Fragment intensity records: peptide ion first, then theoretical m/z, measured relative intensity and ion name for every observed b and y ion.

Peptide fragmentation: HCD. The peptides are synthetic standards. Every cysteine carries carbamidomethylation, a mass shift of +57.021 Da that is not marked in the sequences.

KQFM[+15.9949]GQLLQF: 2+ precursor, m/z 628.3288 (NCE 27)
166.086  22 <y1>; 257.161  2 <b2>; 294.145  38 <y2>; 304.647  1 <b5^2>; 368.676  14 <b6^2>; 404.229  4 <b3>; 407.229  5 <y3>; 425.218  22 <b7^2>; 481.760  12 <b8^2>; 520.313  2 <y4>;
545.789  6 <b9^2>; 551.265  6 <b4>; 608.286  3 <b5>; 736.345  37 <b6>; 849.429  99 <b7>; 852.428  2 <y7>; 962.513  100 <b8>; 999.497  1 <y8>; 1090.571  15 <b9>

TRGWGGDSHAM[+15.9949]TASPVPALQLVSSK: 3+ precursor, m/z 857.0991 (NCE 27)
147.113  16 <y1>; 234.145  9 <y2>; 321.177  21 <y3>; 471.785  10 <y9^2>; 477.712  27 <b9^2>; 513.231  37 <b10^2>; 586.749  34 <b11^2>; 637.273  23 <b12^2>; 672.791  45 <b13^2>; 716.307  100 <b14^2>;
730.327  41 <b7>; 814.368  37 <b16^2>; 898.413  13 <b18^2>; 920.485  13 <y18^2>; 942.562  74 <y9>; 954.418  15 <b9>; 954.955  8 <b19^2>; 1025.455  9 <b10>; 1138.683  76 <y11>; 1225.715  44 <y12>;
1296.752  17 <y13>; 1544.835  9 <y15>

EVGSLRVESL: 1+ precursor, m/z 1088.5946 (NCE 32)
373.172  10 <b4>; 642.357  55 <b6>; 716.430  10 <y6>; 741.425  11 <b7>; 870.468  93 <b8>; 957.500  57 <b9>; 959.552  100 <y9>

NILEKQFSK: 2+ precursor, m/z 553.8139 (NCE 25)
147.113  7 <y1>; 228.134  56 <b2>; 234.145  8 <y2>; 319.187  1 <y5^2>; 341.218  14 <b3>; 381.213  6 <y3>; 437.245  1 <b7^2>; 440.250  40 <y7^2>; 470.261  6 <b4>; 480.761  1 <b8^2>;
496.792  17 <y8^2>; 509.272  9 <y4>; 598.356  1 <b5>; 637.367  17 <y5>; 726.414  3 <b6>; 766.409  35 <y6>; 873.483  4 <b7>; 879.493  100 <y7>; 960.515  4 <b8>; 992.578  1 <y8>

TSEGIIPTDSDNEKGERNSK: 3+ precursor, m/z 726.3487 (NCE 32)
189.087  9 <b2>; 234.145  1 <y2>; 318.130  1 <b3>; 348.188  1 <y3>; 375.151  8 <b4>; 488.235  8 <b5>; 504.289  2 <y4>; 531.270  1 <y9^2>; 601.319  2 <b6>; 632.300  6 <y11^2>;
689.813  4 <y12^2>; 690.353  6 <y6>; 740.337  5 <y13^2>; 772.857  1 <b15^2>; 788.864  100 <y14^2>; 818.448  3 <y7>; 845.406  33 <y15^2>; 901.948  3 <y16^2>; 930.458  11 <y17^2>; 947.490  2 <y8>;
994.980  6 <y18^2>; 1038.496  1 <y19^2>; 1061.533  4 <y9>; 1116.505  1 <b11>; 1176.560  1 <y10>; 1263.592  2 <y11>; 1378.619  1 <y12>; 1479.667  2 <y13>; 1576.720  5 <y14>

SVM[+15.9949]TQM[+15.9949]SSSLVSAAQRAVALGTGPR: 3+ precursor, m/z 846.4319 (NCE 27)
175.119  3 <y1>; 187.108  16 <b2>; 334.143  42 <b3>; 435.191  10 <b4>; 563.249  8 <b5>; 563.328  4 <y11^2>; 598.847  7 <y12^2>; 634.365  8 <y13^2>; 671.383  6 <y7>; 677.881  40 <y14^2>;
710.285  8 <b6>; 727.415  19 <y15^2>; 770.452  3 <y8>; 783.957  13 <y16^2>; 827.473  30 <y17^2>; 870.989  43 <y18^2>; 914.505  82 <y19^2>; 988.023  100 <y20^2>; 1052.052  47 <y21^2>; 1102.576  82 <y22^2>;
1176.094  13 <y23^2>